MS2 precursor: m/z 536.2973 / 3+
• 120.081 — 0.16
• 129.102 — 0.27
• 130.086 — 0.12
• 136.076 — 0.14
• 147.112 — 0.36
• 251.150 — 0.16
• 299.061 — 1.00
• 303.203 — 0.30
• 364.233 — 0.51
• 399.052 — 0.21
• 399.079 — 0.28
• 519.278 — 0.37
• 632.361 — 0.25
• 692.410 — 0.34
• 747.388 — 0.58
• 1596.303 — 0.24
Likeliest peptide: LLHLSQPADITDGVK
Confidence: almost certain, 99%
PTMs: none; Molecular formula: C71H119N19O23; Mass error: -1.6 ppm; Backbone bonds with an ion: 7 of 14; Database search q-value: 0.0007; Precursor neutral mass: 1605.870 Da; Order taken from the database: L1-H3, L4-Q6, P7-A8, T11-D12, G13-V14
Fragment assignments: 129.10 is y1-H2O; 130.09 is y1-NH3; 147.11 is y1; 251.15 is int(LH); 303.20 is y3; 364.23 is b3; 519.28 is y5; 632.36 is y6; 692.41 is b6; 747.39 is y7

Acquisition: This sample is of Rattus norvegicus origin. Experimental condition: method: nanoLC-MS/MS, data-dependent acquisition, label-free. Digestion of the proteins employed trypsin.